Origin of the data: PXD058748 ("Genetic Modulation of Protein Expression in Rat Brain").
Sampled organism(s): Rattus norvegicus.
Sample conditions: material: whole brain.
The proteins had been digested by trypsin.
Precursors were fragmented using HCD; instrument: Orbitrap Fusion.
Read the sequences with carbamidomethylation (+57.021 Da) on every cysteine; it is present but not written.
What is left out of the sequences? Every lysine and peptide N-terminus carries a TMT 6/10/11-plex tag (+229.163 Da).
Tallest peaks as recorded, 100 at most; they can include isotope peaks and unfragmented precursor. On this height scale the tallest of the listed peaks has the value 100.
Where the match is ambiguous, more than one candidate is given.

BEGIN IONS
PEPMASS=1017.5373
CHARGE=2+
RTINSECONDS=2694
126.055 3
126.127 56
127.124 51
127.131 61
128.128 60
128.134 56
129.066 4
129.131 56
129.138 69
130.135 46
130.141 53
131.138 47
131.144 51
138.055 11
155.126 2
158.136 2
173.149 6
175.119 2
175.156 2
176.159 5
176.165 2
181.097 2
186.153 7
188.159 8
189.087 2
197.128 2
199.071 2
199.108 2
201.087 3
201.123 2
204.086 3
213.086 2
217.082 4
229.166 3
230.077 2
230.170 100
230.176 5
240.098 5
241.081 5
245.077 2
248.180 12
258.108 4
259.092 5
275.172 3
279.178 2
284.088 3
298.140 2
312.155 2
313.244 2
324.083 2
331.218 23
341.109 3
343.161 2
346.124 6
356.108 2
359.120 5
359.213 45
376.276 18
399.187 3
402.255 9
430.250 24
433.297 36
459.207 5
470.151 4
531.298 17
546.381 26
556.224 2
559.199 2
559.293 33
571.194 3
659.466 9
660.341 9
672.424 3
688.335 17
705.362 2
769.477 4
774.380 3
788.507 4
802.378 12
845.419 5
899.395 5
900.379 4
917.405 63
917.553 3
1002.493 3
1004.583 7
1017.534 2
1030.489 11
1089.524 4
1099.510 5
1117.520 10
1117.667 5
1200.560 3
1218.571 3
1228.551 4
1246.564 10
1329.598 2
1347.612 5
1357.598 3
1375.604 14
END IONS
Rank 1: EAEENDLSEEILGK, confident
Molecular formula: C81[13C]8H146N18[15N]2O33 | Precursor error: +1.5 ppm | Bonds covered: 13 of 13 | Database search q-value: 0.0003 | Protein: Disks large-associated protein 2 (Dlgap2, P97837) | Location: 896-909 | Taxon: Rattus norvegicus
Peak annotations:
ion	m/z
y1+	376.276
y2+	433.297
y3+	546.381
y4+	659.466
y5+	788.507
y6+	917.553
y7+	1004.583
y8+	1117.667
b1+	359.213
b2+	430.250
b3+	559.293
b4+	688.335
b5+	802.378
b6+	917.405
b7+	1030.489
b8+	1117.520
b9+	1246.564
b10+	1375.604
b6-H2O+	899.395
b6-NH3+	900.379
b8-H2O+	1099.510
b9-H2O+	1228.551
b10-H2O+	1357.598
a1+	331.218
a2+	402.255
a3+	531.298
a4+	660.341
a5+	774.380
a7+	1002.493
a8+	1089.524
a9+	1218.571
a10+	1347.612
parent++	1017.534
int SE-CO	189.087
int SE-H2O	199.071
int AE	201.087
int LS	201.123
int SE	217.082
int ND	230.077
int EE-H2O	241.081
int EE	259.092
int END-H2O	341.109
int NDL	343.161
int SEE	346.124
int END	359.120
int LSEE	459.207
cleaved tag	230.170
reporter ion	126.127
reporter ion	127.124
reporter ion	127.131
reporter ion	128.128
reporter ion	128.134
reporter ion	129.131
reporter ion	129.138
reporter ion	130.135
reporter ion	130.141
reporter ion	131.138
reporter ion	131.144